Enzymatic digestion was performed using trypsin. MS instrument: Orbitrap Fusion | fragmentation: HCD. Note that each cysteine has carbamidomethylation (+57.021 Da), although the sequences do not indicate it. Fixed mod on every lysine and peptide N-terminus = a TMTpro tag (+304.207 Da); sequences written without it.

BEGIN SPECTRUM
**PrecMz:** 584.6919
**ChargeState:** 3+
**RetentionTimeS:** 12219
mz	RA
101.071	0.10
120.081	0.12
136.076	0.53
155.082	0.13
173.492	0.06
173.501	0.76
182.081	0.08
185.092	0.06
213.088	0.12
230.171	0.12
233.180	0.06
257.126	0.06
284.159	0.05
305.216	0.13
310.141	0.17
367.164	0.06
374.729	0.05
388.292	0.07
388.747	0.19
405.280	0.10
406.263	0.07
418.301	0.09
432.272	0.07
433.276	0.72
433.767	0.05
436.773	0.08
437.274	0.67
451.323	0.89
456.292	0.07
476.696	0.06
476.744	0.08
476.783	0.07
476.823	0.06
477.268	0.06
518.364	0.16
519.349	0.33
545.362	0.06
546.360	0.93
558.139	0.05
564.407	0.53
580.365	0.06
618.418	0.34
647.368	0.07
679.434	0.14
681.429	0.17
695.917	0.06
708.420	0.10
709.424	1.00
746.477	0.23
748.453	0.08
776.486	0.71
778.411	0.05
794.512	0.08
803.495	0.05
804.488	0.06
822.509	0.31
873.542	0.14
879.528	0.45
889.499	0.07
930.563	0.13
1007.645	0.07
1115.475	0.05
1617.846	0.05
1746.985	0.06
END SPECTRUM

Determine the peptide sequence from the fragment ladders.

Precursor m/z = 584.6919, charge = 3+, neutral mass = 1751.054 Da.

With water plus a proton (19.018) as the starting point, the y ladder from the C-terminus reads:
y1 451.323: +432.305 = K(+304.21)
y2 564.407: +113.084 = L/I
y3 679.434: +115.027 = D
y4 776.486: +97.052 = P
y5 873.542: +97.056 = P
y6 930.563: +57.021 = G
Interval from the last y ion to the full peptide (MH+): 821.50 = unidentified residues

From the N-terminus, the b series, with one proton (1.007) as its origin:
b1 433.276: +432.269 = Q with the terminal +304.21
b2 546.360: +113.084 = L/I
b3 709.424: +163.064 = Y
b4 822.509: +113.085 = L/I
b5 879.528: +57.019 = G

The assignment is QIYIGPPDIK, and calculation gives its mass as 1751.048 Da. Telling L from I takes more than these masses.

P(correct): 99%
Peak assignments:
* 101.071 = imm(Q)
* 136.076 = imm(Y)
* 155.082 = GP internal
* 185.092 = PD-CO internal
* 213.088 = PD internal
* 305.216 = cleaved tag
* 310.141 = PPD internal
* 367.164 = GPPD internal
* 388.747 = y4++
* 405.280 = a1
* 433.276 = b1
* 437.274 = y5++
* 451.323 = y1
* 518.364 = a2
* 546.360 = b2
* 564.407 = y2
* 679.434 = y3
* 681.429 = a3
* 709.424 = b3
* 776.486 = y4
* 794.512 = a4
* 822.509 = b4
* 873.542 = y5
* 879.528 = b5
* 930.563 = y6